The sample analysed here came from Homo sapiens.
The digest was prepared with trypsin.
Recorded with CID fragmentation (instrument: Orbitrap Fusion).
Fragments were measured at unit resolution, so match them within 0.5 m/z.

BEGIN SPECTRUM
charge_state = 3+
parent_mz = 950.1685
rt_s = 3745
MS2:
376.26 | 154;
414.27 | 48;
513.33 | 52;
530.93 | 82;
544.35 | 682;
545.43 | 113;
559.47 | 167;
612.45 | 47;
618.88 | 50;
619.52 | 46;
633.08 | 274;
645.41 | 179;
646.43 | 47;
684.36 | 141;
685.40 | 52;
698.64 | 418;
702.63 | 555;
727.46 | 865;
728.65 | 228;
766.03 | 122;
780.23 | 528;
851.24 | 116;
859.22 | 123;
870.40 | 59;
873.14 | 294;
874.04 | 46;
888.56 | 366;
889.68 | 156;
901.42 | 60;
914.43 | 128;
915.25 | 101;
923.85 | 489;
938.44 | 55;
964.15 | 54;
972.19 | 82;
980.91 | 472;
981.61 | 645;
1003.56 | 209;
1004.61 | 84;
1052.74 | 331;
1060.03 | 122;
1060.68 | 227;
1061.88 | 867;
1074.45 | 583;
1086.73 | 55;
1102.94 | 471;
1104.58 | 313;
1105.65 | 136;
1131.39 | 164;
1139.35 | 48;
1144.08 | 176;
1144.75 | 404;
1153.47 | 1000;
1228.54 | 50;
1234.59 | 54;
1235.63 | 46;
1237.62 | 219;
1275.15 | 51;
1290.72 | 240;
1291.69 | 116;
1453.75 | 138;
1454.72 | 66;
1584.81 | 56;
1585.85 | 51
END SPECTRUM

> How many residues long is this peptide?
Length: 21 residues.

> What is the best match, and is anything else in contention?
[TMT6plex]-AIVVDPVHGFMYWTDWGTPAK[TMT6plex]
Confidence: 0.99

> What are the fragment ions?
mz,ion
376.26,y1
544.35,y3
645.41,y4
702.63,y5
888.56,y6
1003.56,y7
1104.58,y8
1290.72,y9
1453.75,y10
1584.81,y11
1061.88,y16^2+
1275.15,y20^2+
414.27,b2
513.33,b3
612.45,b4
1060.68,b8
530.93,b8^2+
559.47,b9^2+
633.08,b10^2+
698.64,b11^2+
780.23,b12^2+
873.14,b13^2+
923.85,b14^2+
980.91,b15^2+
1074.45,b16^2+
1102.94,b17^2+
1153.47,b18^2+
684.36,y5-18
1086.73,y8-18
1052.74,y16-18^2+
914.43,b14-18^2+
972.19,b15-18^2+
1144.08,b18-18^2+
727.46,b5 or y10^2+
545.43,y3 isotope
646.43,y4 isotope
889.68,y6 isotope
1004.61,y7 isotope
1105.65,y8 isotope
1291.69,y9 isotope
1454.72,y10 isotope
1585.85,y11 isotope

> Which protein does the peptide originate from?
Low-density lipoprotein receptor (LDLR, P01130), residues 521 to 541.

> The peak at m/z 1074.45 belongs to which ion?
m/z 1074.45 is due to b16^2+, that is, the first 16 residues (AIVVDPVHGFMYWTDW), charge 2+.

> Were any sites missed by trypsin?
Zero missed sites.